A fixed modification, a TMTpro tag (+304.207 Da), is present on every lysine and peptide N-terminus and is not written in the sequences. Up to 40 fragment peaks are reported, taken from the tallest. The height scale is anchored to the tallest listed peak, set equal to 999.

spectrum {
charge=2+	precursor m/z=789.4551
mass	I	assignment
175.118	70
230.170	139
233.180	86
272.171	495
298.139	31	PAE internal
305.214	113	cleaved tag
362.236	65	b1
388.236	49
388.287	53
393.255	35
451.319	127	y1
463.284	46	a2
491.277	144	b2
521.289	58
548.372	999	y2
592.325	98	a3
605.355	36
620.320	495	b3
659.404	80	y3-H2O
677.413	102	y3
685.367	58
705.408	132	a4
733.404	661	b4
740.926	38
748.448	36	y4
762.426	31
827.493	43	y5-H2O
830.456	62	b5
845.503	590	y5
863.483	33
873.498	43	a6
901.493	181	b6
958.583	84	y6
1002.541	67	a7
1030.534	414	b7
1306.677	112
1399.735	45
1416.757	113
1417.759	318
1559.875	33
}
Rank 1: GEELPAEPK
Est. probability: 0.99
Competing matches: none in contention
PTMs: only the fixed ones | Formula: C58[13C]14H118N12[15N]4O22 | Monoisotopic mass: 1576.8958 Da | Bond coverage: 8 of 8 | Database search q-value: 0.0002

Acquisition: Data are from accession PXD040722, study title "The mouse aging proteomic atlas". Species: Mus musculus. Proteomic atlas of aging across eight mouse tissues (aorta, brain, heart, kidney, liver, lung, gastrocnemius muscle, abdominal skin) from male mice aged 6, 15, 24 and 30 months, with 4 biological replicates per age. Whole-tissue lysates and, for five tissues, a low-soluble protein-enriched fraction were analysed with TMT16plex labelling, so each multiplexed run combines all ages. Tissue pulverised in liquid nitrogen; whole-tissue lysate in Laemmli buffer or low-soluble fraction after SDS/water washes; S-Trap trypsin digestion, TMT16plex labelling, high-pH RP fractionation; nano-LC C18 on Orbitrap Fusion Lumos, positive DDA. Experimental condition: strain: C57BL/6J; genotype: wild type; mixed in run: ages 6, 15, 24 and 30 months. Digest: trypsin. Mass spectrometer: Orbitrap Fusion Lumos.